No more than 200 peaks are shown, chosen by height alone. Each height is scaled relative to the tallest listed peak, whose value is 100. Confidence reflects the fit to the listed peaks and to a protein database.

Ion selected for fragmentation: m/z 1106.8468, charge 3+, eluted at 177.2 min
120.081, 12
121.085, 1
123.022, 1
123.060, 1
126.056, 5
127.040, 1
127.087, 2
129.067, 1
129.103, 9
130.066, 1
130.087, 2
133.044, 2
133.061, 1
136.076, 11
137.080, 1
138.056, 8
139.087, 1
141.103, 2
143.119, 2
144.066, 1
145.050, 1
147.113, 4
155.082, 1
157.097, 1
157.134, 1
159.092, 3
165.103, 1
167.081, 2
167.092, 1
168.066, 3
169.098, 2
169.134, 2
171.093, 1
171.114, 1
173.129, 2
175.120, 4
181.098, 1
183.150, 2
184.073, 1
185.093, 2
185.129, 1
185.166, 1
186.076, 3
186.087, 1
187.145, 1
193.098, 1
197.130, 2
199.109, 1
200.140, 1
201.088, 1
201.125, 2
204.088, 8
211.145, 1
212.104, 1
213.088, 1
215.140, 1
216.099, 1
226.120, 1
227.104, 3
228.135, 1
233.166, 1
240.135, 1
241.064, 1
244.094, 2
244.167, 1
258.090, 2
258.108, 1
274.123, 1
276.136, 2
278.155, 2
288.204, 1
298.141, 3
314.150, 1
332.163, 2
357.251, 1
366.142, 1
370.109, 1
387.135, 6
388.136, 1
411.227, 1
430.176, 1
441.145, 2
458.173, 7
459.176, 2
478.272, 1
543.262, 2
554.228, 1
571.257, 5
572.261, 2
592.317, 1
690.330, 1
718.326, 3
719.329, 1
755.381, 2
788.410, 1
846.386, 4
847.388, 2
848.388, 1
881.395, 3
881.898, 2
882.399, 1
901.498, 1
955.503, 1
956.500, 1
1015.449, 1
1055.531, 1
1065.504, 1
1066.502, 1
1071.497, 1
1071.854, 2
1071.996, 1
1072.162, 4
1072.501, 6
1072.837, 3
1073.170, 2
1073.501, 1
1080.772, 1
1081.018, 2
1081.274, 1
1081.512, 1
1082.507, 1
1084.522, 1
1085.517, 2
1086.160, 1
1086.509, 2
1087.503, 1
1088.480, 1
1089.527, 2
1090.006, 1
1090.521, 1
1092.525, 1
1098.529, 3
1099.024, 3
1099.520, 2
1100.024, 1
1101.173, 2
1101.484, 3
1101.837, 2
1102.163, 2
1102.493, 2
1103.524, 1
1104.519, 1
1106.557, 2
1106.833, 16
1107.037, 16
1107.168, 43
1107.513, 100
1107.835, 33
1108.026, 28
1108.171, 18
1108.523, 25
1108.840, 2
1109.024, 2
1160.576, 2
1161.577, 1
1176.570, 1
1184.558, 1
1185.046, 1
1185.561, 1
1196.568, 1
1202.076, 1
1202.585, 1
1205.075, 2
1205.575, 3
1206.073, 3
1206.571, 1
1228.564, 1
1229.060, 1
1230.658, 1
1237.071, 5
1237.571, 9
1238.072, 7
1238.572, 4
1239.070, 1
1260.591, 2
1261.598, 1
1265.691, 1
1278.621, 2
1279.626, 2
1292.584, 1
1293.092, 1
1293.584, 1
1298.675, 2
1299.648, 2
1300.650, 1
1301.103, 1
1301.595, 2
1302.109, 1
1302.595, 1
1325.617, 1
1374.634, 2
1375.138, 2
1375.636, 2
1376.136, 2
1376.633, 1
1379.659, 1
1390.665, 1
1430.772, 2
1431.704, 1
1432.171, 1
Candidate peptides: {"C[+57.0215]PEALFQPSFLGM[+15.9949]ESC[+57.0215]GIH[+57.0215]ETVYNSIMK": 0.40, "something else": 0.60}
Assigned peaks: Imm-F at 120.081, Imm-F M+1 at 121.085, y1-H2O at 129.103, y1-NH3 at 130.087, a1 at 133.044, Imm-Y at 136.076, Imm-Y M+1 at 137.080, y1 at 147.113, b2 at 258.090, y2 at 278.155, internal-PEA at 298.141, internal-PSF-H2O at 314.150, internal-PSF at 332.163, b3 at 387.135, b3 M+1 at 388.136, internal-PEAL at 411.227, a4 at 430.176, b4 at 458.173, b4 M+1 at 459.176, y4 at 478.272, a5 at 543.262, b5 at 571.257, b5 M+1 at 572.261, y5 at 592.317, a6 at 690.330, b6 at 718.326, b6 M+1 at 719.329, y6 at 755.381, b7 at 846.386, b7 M+1 at 847.388, b7 M+2 at 848.388, y8 at 955.503, y8 M+1 at 956.500, y18^2 at 1071.497, y18^2 M+1 at 1071.996, prec-NH3^3 at 1101.173, y21-CH4SO^2 at 1205.075, y21-CH4SO^2 M+1 at 1205.575, y21-CH4SO^2 M+2 at 1206.073, y21-CH4SO^2 M+3 at 1206.571, y21-NH3^2 at 1228.564, y21-NH3^2 M+1 at 1229.060, y21^2 at 1237.071, y21^2 M+1 at 1237.571, y21^2 M+2 at 1238.072, y21^2 M+3 at 1238.572, y10 at 1278.621, y10 M+1 at 1279.626, y22-NH3^2 at 1292.584, y22-NH3^2 M+1 at 1293.092, y22-NH3^2 M+2 at 1293.584, y22^2 at 1301.103, y22^2 M+1 at 1301.595, y23^2 at 1374.634, y23^2 M+1 at 1375.138, y23^2 M+2 at 1375.636, y23^2 M+3 at 1376.136, y12-NH3 at 1431.704

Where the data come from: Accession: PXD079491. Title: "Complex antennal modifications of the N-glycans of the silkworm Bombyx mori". organism=Bombyx mori. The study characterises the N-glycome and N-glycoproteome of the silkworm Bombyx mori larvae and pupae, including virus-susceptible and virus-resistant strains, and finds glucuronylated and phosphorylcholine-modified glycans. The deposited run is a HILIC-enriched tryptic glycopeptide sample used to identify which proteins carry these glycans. Recorded for this sample: extract: HILIC glycopeptide enrichment, trypsin in-solution digest. Peptides were generated by digestion with trypsin. Data were collected with HCD fragmentation on Q Exactive HF.